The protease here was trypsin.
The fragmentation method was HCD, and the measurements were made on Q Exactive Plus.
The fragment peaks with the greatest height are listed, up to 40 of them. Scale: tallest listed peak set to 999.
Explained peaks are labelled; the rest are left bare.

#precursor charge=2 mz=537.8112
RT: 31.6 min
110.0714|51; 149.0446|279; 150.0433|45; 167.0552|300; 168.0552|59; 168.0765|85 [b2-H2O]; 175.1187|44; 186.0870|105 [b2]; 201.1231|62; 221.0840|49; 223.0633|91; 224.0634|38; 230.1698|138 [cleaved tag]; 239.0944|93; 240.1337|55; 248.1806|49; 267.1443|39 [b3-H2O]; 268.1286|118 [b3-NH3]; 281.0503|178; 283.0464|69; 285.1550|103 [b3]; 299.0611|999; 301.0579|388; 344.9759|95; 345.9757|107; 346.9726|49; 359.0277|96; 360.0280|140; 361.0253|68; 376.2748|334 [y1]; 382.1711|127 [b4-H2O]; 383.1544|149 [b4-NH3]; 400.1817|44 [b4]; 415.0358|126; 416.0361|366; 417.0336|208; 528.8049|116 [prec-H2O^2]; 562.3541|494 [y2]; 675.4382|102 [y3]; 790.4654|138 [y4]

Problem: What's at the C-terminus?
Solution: Lysine, written K.

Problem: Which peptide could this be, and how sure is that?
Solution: QGVDIWK(tmt) (firm, 99%)

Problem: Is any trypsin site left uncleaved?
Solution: No.